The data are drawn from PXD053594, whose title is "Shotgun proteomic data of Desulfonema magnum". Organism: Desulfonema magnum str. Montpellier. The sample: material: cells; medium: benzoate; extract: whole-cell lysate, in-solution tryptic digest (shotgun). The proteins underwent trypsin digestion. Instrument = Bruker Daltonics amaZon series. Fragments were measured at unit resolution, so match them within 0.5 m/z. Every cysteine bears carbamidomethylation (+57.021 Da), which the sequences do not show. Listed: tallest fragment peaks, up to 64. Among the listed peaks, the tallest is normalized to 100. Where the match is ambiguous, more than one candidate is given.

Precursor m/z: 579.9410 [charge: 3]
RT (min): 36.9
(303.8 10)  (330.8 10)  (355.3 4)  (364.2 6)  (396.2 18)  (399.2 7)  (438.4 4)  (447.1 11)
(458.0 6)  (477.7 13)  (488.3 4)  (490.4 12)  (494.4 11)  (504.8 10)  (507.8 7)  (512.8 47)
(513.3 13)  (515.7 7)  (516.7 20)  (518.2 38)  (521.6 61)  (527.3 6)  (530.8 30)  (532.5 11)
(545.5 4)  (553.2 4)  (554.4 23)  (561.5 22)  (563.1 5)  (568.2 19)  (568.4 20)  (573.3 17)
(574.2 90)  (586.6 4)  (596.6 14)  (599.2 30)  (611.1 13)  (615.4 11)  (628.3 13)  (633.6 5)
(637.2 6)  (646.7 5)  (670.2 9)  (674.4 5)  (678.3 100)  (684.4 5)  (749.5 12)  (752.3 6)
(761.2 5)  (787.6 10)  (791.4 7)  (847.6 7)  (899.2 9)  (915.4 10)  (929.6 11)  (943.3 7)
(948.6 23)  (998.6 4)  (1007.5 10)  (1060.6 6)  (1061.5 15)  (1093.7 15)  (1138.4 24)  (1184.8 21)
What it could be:
1. LKETTTGDTLCADNAK (confidence 99%)
Formula: C70H120N20O29S
Calculated mass: 1736.8251 Da
Intensity explained: 38%
Bonds covered: 9 of 15
Source protein: Elongation factor G (fusA2, A0A975GQC8)
Protein's organism: Desulfonema magnum
Order not fixed by the main ion series: L1-E3, D8-T9, D13-K16
Fragment matches: y7^2+ 396.2, y4 447.1, y5 518.2, b10^2+ 530.8, y10^2+ 532.5, b5 573.3, prec-18^3+ 574.2, b11^2+ 611.1, y12^2+ 633.6, b6 674.4, y6 678.3, y13^2+ 684.4, b15-18^2+ 787.6, y7 791.4, y9 1007.5, b10 1060.6